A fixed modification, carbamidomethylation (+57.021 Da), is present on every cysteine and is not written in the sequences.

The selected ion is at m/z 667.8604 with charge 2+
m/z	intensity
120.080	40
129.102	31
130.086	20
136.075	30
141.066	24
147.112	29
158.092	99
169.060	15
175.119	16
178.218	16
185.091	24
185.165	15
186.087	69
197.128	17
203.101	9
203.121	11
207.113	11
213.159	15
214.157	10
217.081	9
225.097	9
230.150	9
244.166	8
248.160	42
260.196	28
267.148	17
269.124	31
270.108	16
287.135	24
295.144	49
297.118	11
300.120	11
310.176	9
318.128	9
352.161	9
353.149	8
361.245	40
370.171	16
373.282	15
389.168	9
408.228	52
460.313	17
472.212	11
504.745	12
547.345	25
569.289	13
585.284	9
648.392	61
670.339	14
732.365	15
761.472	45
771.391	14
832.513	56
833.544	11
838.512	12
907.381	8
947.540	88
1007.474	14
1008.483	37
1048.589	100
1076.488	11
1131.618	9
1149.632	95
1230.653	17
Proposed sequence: NATTDALTSVLTK
Posterior probability: 99%
Competing matches: nothing close
Modified residues: none
Chemical formula: C56H99N15O22
Precursor error: -2.0 ppm
Cleavages seen: 11 of 12
Source protein: Ankyrin-3 (ANK3, Q12955)
Residues: 4148-4160
Species: Homo sapiens
Measured neutral mass: 1333.706 Da
Labelled peaks: {"129.102": "y(1)-H2O", "130.086": "y(1)-NH3", "147.112": "y(1)", "158.092": "a(2)", "169.060": "b(2)-NH3", "185.091": "int(TT-H2O)", "185.165": "int(VL-CO)", "186.087": "b(2)", "203.101": "int(TT)", "213.159": "int(VL)", "217.081": "int(TD)", "230.150": "y(2)-H2O", "248.160": "y(2)", "269.124": "b(3)-H2O", "270.108": "b(3)-NH3", "287.135": "b(3)", "300.120": "int(TTD-H2O)", "318.128": "int(TTD)", "361.245": "y(3)", "370.171": "b(4)-H2O", "389.168": "int(ATTD)", "460.313": "y(4)", "547.345": "y(5)", "648.392": "y(6)", "761.472": "y(7)", "832.513": "y(8)", "947.540": "y(9)", "1048.589": "y(10)", "1131.618": "y(11)-H2O", "1149.632": "y(11)"}

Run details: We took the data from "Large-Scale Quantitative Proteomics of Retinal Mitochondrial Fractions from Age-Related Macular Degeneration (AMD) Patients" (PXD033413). The specimen is from Homo sapiens. Sample conditions: material: retinal pigment epithelium, organelle-enriched fraction; clinical group: early AMD (Minnesota Grading System stage 2). Digestion of the proteins employed trypsin. Recorded on Orbitrap Fusion Lumos.